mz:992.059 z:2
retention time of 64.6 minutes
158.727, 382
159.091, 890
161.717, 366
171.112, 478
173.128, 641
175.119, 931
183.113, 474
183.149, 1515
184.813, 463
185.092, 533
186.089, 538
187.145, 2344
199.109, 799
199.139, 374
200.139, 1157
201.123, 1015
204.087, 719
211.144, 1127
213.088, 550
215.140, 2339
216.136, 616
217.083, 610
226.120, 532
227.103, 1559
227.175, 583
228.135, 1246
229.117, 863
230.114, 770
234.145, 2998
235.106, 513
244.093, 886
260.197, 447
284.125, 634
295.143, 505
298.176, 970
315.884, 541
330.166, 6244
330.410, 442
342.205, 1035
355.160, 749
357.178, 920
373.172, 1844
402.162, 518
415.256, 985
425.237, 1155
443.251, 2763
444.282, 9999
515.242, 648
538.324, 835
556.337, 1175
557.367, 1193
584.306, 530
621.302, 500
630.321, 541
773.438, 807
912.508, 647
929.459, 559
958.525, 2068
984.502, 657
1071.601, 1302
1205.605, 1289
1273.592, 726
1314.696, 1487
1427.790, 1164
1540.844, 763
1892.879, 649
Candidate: TLDIILNEIGQTN[Deamidated]IPISK
Estimated probability: 95%
Calculated monoisotopic mass: 1982.0936 Da
Matched intensity: 74%
Cleavages seen: 11 of 17
Neutral mass: 1982.103 Da
Order taken from the database: T1-L2, N7-E8, G10-Q11, T12-N13, P15-I16, S17-K18
Peaks accounted for:
mz,ion
234.15,y2
444.28,y4
557.37,y5
773.44,y7
958.53,y9
1071.60,y10
1314.70,y12
1427.79,y13
1540.84,y14
215.14,b2
330.17,b3
443.25,b4
556.34,b5
912.51,b8
216.14,y2-H2O
425.24,b4-H2O
538.32,b5-H2O
187.15,a2
415.26,a4
171.11,int(IG)
173.13,int(IS-CO)
183.11,int(IS-H2O)
183.15,int(IP-CO)
186.09,int(GQ)
200.14,int(LN-CO)
201.12,int(IS)
211.14,int(IP)
217.08,int(TN[Deamidated])
227.18,int(II)
228.14,int(LN)
229.12,int(LD)
230.11,int(QT)
244.09,int(NE)
298.18,int(PIS)
342.21,int(LDI)
357.18,int(LNE)
402.16,int(GQTN[Deamidated])

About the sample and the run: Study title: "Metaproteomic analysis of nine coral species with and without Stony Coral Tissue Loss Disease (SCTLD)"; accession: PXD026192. Coral skeleton with tissue was lysed in 5% SDS by brushing and tip sonication, then reduced (DTT), alkylated (CAA) and trypsin-digested on micro S-traps; label-free bottom-up LC-MS/MS on an Orbitrap Fusion Lumos. Proteins were proteolysed with trypsin. The instrument in this experiment was Orbitrap Fusion Lumos.